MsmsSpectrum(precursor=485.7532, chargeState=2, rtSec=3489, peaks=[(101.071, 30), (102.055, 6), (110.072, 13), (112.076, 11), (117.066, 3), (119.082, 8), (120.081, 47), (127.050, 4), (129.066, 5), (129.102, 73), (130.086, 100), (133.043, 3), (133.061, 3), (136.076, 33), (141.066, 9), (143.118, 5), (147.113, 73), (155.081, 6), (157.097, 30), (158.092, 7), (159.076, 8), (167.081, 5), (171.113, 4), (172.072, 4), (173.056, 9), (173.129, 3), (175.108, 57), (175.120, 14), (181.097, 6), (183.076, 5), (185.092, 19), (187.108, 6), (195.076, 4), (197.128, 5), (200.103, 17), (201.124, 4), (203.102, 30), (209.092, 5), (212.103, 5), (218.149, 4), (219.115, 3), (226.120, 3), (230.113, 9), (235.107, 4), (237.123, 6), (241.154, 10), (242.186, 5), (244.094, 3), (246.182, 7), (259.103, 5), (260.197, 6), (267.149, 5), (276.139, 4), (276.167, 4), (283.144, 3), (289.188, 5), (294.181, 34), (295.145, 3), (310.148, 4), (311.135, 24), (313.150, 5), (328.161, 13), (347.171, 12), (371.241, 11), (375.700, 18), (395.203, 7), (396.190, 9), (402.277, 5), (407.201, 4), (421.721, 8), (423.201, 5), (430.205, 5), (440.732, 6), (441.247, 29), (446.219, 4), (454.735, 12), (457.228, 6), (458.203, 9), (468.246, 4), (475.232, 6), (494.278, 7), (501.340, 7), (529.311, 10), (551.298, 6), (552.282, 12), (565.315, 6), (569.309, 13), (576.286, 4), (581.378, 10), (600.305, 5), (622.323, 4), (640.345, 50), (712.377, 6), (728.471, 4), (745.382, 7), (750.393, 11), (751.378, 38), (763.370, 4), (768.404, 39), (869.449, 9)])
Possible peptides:
1) TTQAQFFK - 0.99
Modified residues: none; Chemical formula: C45H67N11O13; Mass error: -0.1 ppm; Explained intensity: 59%; From protein: Napsin-A (Napsa, O09043); Residues: 408-415; Species: Mus musculus; Measured neutral mass: 969.492 Da
Peak assignments: 147.113: y1 | 294.181: y2 | 441.247: y3 | 569.309: y4 | 640.345: y5 | 768.404: y6 | 869.449: y7 | 203.102: b2 | 129.102: y1-H2O | 130.086: y1-NH3 | 551.298: y4-H2O | 552.282: y4-NH3 | 751.378: y6-NH3 | 185.092: b2-H2O | 313.150: b3-H2O | 175.108: a2 | 200.103: int(QA) | 212.103: int(TQ-H2O) | 230.113: int(TQ) | 267.149: int(FF-CO) | 295.145: int(FF) | 328.161: int(QAQ) | 347.171: int(AQF) | 423.201: int(QFF) | 475.232: int(QAQF) | 101.071: immonium Q | 120.081: immonium F

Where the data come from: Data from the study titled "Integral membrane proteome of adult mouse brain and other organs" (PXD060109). The sample material stems from Mus musculus. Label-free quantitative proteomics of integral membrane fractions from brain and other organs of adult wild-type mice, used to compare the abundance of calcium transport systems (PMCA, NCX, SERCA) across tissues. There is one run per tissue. Sample details: genotype: wild type; material: kidney; extract: integral membrane fraction (carbonate-extracted); time: adult. Digest: trypsin.